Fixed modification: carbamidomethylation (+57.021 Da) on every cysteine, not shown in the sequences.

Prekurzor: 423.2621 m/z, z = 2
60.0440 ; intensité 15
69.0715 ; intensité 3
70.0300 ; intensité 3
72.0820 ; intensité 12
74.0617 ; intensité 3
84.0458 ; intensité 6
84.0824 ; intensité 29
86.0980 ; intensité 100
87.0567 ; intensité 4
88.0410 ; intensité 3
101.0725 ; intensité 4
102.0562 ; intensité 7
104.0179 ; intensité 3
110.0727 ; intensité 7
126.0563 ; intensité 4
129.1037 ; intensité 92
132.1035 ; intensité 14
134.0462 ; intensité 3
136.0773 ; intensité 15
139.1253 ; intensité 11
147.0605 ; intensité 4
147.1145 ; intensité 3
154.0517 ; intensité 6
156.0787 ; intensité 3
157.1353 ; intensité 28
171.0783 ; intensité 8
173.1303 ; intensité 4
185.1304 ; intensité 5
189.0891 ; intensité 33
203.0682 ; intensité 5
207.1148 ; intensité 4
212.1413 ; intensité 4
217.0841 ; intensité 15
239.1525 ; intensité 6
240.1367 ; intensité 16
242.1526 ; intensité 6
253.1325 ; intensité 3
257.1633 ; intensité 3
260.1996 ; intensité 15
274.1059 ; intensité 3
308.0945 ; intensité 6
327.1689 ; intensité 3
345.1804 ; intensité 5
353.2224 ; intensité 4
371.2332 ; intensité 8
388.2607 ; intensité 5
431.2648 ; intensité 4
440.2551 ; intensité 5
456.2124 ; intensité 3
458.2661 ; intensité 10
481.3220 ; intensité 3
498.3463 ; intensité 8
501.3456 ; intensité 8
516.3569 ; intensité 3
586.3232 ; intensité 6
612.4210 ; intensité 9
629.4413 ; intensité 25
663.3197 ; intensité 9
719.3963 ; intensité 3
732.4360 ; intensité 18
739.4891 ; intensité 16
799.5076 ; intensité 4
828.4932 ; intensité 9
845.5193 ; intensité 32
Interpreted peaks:
mz,ion
132.10,y1 +L
260.20,y2 +K
388.26,y3 +Q
501.35,y4 +I
629.44,y5 +K
217.08,b2 +SE
345.18,b3 +K
458.27,b4 +I
586.32,b5 +Q
371.23,y3-NH3
327.17,b3-H2O
440.26,b4-H2O
60.04,a1
189.09,a2
845.52,precursor
498.35,int. KIQK
84.05,imm E-H2O
84.08,imm K-NH3
86.10,imm L/I
101.07,imm Q
102.06,imm E
Likeliest peptide: SEKIQKL
Posterior probability: 99%
PTMs: none | Elemental formula: C37H68N10O12 | Monoisotopic mass: 844.5018 Da | Intensity explained: 49% | Bonds covered: 5 of 6 | Precursor neutral mass: 844.510 Da | Residues the ladder does not order: S1-E2

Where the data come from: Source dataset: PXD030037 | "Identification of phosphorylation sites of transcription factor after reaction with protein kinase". Organism(s): Malus domestica. Digestion of the proteins employed chymotrypsin. The experiment used Q Exactive as its mass spectrometer.